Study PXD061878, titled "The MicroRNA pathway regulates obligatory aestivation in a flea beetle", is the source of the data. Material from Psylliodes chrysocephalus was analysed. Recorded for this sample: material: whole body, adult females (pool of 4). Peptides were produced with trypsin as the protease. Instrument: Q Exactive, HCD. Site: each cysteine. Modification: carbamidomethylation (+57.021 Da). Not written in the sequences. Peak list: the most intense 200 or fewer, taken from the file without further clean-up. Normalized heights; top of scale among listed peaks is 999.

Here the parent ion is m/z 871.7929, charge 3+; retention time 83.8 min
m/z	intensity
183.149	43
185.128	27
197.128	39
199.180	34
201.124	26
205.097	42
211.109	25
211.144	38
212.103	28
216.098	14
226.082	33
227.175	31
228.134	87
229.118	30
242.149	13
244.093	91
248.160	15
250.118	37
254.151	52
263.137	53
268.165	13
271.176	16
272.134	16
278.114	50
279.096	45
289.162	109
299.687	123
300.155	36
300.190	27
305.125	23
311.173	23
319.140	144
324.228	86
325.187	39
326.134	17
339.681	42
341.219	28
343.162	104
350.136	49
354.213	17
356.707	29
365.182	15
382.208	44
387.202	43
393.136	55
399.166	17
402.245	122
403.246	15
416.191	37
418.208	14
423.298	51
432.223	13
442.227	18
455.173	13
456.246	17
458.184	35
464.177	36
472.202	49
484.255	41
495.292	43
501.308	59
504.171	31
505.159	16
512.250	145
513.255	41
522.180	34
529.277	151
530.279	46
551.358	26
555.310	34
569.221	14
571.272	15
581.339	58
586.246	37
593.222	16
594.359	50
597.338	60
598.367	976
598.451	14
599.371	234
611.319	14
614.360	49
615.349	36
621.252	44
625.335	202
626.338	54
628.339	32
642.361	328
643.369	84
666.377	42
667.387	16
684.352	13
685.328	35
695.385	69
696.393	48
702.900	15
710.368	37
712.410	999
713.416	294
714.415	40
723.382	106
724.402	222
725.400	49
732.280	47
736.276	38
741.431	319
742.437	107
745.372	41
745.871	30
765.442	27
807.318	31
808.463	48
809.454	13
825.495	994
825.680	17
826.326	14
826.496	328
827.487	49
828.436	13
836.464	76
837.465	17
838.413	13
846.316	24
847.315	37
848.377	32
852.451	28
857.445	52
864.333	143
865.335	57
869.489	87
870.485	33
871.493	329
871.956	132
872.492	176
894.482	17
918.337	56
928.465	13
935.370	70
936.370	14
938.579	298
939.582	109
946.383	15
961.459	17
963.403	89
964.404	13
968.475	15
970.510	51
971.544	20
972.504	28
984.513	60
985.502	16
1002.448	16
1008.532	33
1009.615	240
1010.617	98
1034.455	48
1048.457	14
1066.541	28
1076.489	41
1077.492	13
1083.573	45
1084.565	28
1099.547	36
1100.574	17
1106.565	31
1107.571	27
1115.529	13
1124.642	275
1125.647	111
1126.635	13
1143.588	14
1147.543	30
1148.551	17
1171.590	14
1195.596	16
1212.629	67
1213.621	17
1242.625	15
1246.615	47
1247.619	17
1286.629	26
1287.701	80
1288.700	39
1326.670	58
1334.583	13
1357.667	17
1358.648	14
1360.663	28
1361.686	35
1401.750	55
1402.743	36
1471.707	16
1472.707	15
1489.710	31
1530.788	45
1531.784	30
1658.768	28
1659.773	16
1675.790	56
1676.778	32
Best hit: FGNPLLVQDVENYDAILNPVLNR (prob. 99%)
Modifications: none
Elemental formula: C118H185N31O36
Theoretical neutral mass: 2612.3599 Da
Error: -1.1 ppm
Share of listed intensity explained: 71%
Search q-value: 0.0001
Measured neutral mass: 2612.357 Da
Peaks accounted for:
183.15,int(PL-CO)
185.13,int(AI)
197.13,int(PV)
199.18,int(LL-CO)
201.12,int(VE-CO)
205.10,b2
211.11,int(VE-H2O)
211.14,int(PL)
212.10,int(NP)
216.10,int(QD-CO)
227.18,int(LL)
228.13,int(VQ)
229.12,int(VE)
244.09,int(QD)
250.12,int(NY-CO)
272.13,y2-NH3
278.11,int(NY)
279.10,int(YD)
289.16,y2
299.69,y5(2+)
300.16,int(DAI)
300.19,y5(2+)+i
311.17,int(NPV)
319.14,b3
324.23,int(PLL)
325.19,int(NPL)
341.22,int(LVQ)
343.16,int(VQD)
350.14,int(YDA)
356.71,y6(2+)
382.21,int(GNPL)
399.17,b4-NH3
402.25,y3
403.25,y3+i
416.19,b4
423.30,int(PLLV)
442.23,int(VQDV)
456.25,int(LVQD)
464.18,int(NYDA)
472.20,int(QDVE)
501.31,y4
512.25,b5-NH3
513.26,b5-NH3+i
522.18,int(ENYD)
529.28,b5
530.28,b5+i
551.36,int(PLLVQ)
581.34,y5-NH3
598.37,y5
599.37,y5+i
625.34,b6-NH3
626.34,b6-NH3+i
642.36,b6
643.37,b6+i
695.39,y6-NH3
696.39,y6-NH3+i
712.41,y6
713.42,y6+i
714.42,y6+2i
724.40,b7-NH3
725.40,b7-NH3+i
741.43,b7
742.44,b7+i
808.46,y7-NH3
825.50,y7
826.50,y7+i
869.49,b8
870.49,b8+i
928.47,y16-NH3(2+)
938.58,y8
939.58,y8+i
984.51,b9
1009.62,y9
1010.62,y9+i
1083.57,b10
1124.64,y10
1125.65,y10+i
1195.60,b11-NH3
1212.63,b11
1287.70,y11
1288.70,y11+i
1326.67,b12
1401.75,y12
1402.74,y12+i
1530.79,y13
1531.78,y13+i
1658.77,b15-NH3
1659.77,b15-NH3+i
1675.79,b15